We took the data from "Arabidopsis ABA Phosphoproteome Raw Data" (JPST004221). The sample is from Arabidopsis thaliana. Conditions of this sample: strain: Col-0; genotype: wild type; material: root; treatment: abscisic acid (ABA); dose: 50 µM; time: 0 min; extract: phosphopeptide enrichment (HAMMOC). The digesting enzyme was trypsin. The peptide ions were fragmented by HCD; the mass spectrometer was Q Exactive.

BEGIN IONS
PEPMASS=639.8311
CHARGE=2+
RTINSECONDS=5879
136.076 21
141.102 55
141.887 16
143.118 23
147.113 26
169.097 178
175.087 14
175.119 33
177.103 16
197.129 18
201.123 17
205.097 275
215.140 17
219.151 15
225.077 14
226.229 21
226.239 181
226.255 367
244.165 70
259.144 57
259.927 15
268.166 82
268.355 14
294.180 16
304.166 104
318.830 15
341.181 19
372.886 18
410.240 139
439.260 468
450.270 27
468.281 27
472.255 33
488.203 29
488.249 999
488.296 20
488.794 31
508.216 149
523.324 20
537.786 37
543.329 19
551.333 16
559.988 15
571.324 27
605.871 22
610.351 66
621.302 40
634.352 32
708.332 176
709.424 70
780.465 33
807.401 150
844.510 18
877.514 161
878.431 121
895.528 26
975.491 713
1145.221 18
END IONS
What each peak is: 147.113 [y1] | 244.165 [y2] | 508.216 [y4] | 621.302 [y5] | 708.332 [y6] | 807.401 [y7] | 878.431 [y8] | 975.491 [y9] | 488.249 [y9^2+] | 537.786 [y10^2+] | 205.097 [b2] | 304.166 [b3] | 472.255 [b5] | 571.324 [b6] | 410.240 [y4-H3PO4] | 523.324 [y5-H3PO4] | 610.351 [y6-H3PO4] | 709.424 [y7-H3PO4] | 780.465 [y8-H3PO4] | 877.514 [y9-H3PO4] | 439.260 [y9-H3PO4^2+] | 488.794 [y10-H3PO4^2+] | 177.103 [a2] | 543.329 [a6] | 141.102 [internal-PA-CO] | 169.097 [internal-PA] | 197.129 [internal-VP] | 201.123 [internal-SL] | 268.166 [internal-VPA] | 468.281 [internal-PAVSL]
Plausible peptides: {"FGVPAVSLPS(+79.97)PK": "99%"}
PTMs: phosphorylation on S10
Elemental formula: C57H92N13O18P
Error: +4.3 ppm
Intensity explained: 80%
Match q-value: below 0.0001
Precursor neutral mass: 1277.648 Da
Residues whose order the peaks leave open: F1-G2, P9-S10